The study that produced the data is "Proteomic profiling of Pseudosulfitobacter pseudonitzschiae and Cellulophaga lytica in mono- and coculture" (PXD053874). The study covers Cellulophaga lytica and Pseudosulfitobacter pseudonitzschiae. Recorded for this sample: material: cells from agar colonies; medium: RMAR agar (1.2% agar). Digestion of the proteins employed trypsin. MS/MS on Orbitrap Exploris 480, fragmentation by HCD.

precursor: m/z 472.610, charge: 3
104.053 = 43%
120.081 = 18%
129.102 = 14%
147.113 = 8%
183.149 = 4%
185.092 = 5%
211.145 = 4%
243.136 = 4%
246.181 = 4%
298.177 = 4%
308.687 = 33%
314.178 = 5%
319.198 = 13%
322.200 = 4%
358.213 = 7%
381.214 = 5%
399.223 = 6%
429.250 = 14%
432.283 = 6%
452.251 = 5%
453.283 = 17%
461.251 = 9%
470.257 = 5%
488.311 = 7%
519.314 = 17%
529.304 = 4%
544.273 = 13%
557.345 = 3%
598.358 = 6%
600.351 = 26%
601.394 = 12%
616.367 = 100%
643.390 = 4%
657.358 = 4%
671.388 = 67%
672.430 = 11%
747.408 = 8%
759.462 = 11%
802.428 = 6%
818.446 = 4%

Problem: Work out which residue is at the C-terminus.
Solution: Lysine, K.

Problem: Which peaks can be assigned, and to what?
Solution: y1 +K 147.113, y2 +V 246.181, y4 +EI 488.311, y5 +L 601.394, y6 +A 672.430, y7 +S 759.462, b4 429.250, b5 +D 544.273, b6 +L 657.358, y1-H2O 129.102

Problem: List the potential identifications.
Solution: SKNVDLSALEIVK - very high, 99%
Further peaks fit a co-eluting peptide: GGKPIFAMPSITAK/3 at m/z 473.27, with y3 319.198, y4 432.283, b5 453.283, y5 519.314, b6 600.351, y6 616.367, b7 671.388, y7 747.408, b8 802.428, y8 818.446